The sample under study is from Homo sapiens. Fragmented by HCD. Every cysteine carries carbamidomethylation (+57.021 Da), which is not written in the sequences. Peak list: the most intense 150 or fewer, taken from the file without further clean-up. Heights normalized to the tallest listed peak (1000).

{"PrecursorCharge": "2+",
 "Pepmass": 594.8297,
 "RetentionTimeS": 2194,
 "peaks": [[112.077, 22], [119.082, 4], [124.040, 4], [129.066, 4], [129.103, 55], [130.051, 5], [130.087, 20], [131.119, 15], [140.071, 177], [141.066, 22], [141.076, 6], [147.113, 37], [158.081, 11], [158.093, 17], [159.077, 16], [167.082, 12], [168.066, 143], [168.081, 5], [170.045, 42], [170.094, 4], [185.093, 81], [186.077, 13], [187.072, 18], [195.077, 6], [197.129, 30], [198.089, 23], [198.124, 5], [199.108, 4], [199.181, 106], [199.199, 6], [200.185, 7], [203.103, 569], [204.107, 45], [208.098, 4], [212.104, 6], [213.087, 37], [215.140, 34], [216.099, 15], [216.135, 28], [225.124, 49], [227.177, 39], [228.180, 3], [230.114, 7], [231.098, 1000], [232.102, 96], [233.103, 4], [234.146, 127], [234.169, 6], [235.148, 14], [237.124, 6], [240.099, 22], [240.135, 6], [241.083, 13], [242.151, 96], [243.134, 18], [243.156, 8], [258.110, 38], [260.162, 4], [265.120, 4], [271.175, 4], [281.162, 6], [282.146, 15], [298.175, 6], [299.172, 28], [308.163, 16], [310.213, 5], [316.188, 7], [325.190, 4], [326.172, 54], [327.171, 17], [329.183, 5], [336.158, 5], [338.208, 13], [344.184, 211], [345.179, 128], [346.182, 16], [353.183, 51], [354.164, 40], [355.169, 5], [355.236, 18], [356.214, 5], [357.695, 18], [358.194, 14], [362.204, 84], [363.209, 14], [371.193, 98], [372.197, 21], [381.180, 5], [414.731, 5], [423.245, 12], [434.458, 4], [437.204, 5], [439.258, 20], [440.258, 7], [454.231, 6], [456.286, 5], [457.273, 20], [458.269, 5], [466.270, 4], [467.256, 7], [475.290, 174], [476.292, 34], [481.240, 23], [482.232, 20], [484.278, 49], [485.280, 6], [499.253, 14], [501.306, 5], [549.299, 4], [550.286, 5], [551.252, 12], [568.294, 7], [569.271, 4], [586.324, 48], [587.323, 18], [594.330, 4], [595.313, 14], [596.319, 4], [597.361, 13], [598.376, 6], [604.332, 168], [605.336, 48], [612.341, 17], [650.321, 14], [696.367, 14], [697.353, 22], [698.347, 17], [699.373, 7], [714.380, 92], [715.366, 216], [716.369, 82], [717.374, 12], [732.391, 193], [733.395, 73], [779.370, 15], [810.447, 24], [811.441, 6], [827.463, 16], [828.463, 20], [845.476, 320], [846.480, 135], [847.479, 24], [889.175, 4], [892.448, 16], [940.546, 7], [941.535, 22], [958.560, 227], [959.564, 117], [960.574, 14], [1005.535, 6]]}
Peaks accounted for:
ion	m/z
y1 +K	147.113
y2 +S	234.146
y3 +Q	362.204
y4 +L	475.290
y5 +E	604.332
y6 +Q	732.391
y7 +L	845.476
y7++	423.245
y8 +I	958.560
b2 +TE	231.098
b3 +I	344.184
y1-H2O	129.103
y1-NH3	130.087
y2-H2O	216.135
y3-NH3	345.179
y6-NH3	715.366
y6-H2O++	357.695
y7-NH3++	414.731
y8-H2O	940.546
y8-NH3	941.535
b2-H2O	213.087
b3-H2O	326.172
b4-H2O	439.258
b5-NH3	568.294
a2	203.103
a3	316.188
int QS-H2O	198.089
int IL-CO	199.181
int EI-CO	215.140
int QS	216.099
int EI-H2O	225.124
int IL	227.177
int QE-CO	230.114
int QE-H2O	240.099
int LQ	242.151
int EI	243.134
int QE	258.110
int LQS	329.183
int LQE-H2O	353.183
int ILQ	355.236
int LQE	371.193
int EILQ	484.278
int QELQ	499.253
int IL-CO M+1	200.185
a2 M+1	204.107
int IL M+1	228.180
b2 M+1	232.102
b2 M+2	233.103
y2 M+1	235.148
int LQ M+1	243.156
y3-NH3 M+1	346.182
y6-H2O++ M+1	358.194
y3 M+1	363.209
int LQE M+1	372.197
b4-H2O M+1	440.258
y4 M+1	476.292
int EILQ M+1	485.280
y5 M+1	605.336
y6-NH3 M+1	716.369
y6-NH3 M+2	717.374
y6 M+1	733.395
y7 M+1	846.480
y7 M+2	847.479
y8 M+1	959.564
y8 M+2	960.574
Peptide call: TEILQELQSK (99%)
Modified residues: none; Share of listed intensity explained: 79%; Bond coverage: 8 of 9; Protein match: Endophilin-A3 (SH3GL3, Q99963); Location: 230-239; Species: Homo sapiens; Order not fixed by the main ion series: T1-E2
Probably mixed in: NALIEVGESMK, 2+, precursor 595.81. Ions: b3 299.172, y5 551.252, y6 650.321, y8 892.448, y9 1005.535